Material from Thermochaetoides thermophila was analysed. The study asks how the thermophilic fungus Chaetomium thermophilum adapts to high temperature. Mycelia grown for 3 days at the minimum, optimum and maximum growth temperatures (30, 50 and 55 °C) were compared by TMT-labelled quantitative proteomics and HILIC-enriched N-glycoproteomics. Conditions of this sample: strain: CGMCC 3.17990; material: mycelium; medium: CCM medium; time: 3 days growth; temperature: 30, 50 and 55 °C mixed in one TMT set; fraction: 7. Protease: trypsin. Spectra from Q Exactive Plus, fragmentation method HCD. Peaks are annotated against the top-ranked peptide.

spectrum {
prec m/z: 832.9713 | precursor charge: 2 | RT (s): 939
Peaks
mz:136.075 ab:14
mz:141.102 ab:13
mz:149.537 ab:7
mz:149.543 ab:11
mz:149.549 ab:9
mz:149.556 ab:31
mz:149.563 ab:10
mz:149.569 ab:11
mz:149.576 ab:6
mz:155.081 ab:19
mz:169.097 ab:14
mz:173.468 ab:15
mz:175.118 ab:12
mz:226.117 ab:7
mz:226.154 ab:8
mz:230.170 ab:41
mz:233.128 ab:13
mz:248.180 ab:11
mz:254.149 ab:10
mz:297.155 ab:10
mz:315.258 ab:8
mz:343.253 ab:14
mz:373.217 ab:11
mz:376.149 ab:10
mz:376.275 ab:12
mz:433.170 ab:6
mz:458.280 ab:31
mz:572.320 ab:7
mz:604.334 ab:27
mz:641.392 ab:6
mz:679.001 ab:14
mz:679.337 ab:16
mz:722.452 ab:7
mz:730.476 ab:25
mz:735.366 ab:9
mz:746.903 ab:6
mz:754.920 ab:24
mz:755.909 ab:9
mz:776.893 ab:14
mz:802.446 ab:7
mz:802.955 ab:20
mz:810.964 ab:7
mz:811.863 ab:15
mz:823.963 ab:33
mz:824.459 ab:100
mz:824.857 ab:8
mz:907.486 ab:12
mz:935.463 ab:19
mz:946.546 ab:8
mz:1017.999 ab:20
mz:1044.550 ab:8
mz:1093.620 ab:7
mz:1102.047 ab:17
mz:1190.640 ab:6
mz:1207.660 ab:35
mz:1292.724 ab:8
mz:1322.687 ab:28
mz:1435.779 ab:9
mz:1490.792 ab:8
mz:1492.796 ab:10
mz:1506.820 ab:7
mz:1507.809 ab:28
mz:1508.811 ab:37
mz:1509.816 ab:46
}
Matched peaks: 175.12 (y1), 230.17 (cleaved tag), 315.26 (a1), 343.25 (b1), 373.22 (y3), 458.28 (b2), 572.32 (b3), 604.33 (y8^2+), 730.48 (y4), 823.96 (parent-H2O^2+), 824.46 (parent-NH3^2+), 935.46 (b6), 946.55 (y6), 1093.62 (y7), 1190.64 (y8-NH3), 1207.66 (y8), 1292.72 (b7), 1322.69 (y9)
Assignment: [TMT6plex]-IDNFSEK[TMT6plex]PTR
Match confidence: almost certain, 99%
PTMs: a TMT 6/10/11-plex tag on the N-terminus and a TMT 6/10/11-plex tag on K7; Elemental formula: C68[13C]8H123N17[15N]2O22; Theoretical neutral mass: 1663.9299 Da; Mass error: -1.1 ppm; Explained intensity: 41%; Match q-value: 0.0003; Protein: Nucleolar protein 56 (CTHT_0018510, G0S2U4); Organism: Chaetomium thermophilum; Precursor neutral mass: 1663.928 Da; Residues whose order the peaks leave open: S5-E6, P8-T9